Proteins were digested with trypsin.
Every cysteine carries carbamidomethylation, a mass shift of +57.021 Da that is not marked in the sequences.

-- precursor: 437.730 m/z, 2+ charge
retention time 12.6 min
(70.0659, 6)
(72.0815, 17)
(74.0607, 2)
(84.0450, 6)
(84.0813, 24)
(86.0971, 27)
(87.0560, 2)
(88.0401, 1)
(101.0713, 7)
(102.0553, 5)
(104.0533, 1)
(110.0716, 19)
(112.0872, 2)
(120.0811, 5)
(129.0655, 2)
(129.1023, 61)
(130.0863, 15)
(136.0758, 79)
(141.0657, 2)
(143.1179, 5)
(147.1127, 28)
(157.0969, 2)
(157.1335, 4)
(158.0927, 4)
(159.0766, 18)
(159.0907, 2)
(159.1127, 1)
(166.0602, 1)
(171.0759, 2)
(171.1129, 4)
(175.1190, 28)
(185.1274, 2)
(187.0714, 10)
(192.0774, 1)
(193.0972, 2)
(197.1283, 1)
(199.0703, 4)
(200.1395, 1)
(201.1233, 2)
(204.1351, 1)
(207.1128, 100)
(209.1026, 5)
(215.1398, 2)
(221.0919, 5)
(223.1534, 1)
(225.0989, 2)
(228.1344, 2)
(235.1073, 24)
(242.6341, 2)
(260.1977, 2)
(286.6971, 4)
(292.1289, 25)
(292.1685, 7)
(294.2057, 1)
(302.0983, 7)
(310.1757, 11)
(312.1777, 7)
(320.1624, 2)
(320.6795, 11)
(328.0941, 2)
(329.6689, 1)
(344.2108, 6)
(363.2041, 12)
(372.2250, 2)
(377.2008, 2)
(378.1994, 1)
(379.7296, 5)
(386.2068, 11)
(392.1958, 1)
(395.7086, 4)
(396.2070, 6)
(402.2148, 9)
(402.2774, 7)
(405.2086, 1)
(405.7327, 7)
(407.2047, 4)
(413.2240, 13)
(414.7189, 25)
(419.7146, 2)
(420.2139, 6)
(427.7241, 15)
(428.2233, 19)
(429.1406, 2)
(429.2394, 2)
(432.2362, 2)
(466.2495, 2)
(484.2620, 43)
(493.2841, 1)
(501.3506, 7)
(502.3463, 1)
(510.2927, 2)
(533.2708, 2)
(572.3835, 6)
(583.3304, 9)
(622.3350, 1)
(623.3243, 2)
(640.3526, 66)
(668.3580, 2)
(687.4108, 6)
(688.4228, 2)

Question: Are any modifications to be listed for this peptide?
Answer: Nope.

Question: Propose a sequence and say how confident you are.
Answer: AYGVATHR [99%]

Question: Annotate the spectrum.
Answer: 72.0815 (immonium V), 74.0607 (immonium T), 110.0716 (immonium H), 112.0872 (immonium R-NH3), 129.1023 (int(GV-CO)), 136.0758 (immonium Y), 143.1179 (int(VA-CO)), 157.0969 (int(GV)), 158.0927 (y_1-NH3), 171.1129 (int(VA)), 175.1190 (y_1), 193.0972 (int(YG-CO)), 207.1128 (a_2), 221.0919 (int(YG)), 228.1344 (int(GVA)), 235.1073 (b_2), 242.6341 (y_4^2), 292.1289 (b_3), 292.1685 (y_5^2), 312.1777 (y_2), 320.1624 (int(YGV)), 320.6795 (y_6^2), 402.2148 (y_7^2), 413.2240 (y_3), 466.2495 (y_4-H2O), 484.2620 (y_4), 583.3304 (y_5), 622.3350 (y_6-H2O), 623.3243 (y_6-NH3), 640.3526 (y_6)

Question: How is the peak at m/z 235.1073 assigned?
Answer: m/z 235.1073 = b_2; the first 2 residues (AY), charge 1+.

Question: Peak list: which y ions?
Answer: y1, y2, y3, y4, y5, y6 and y7.

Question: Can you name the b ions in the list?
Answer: b2 and b3.

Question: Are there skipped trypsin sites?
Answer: No, none.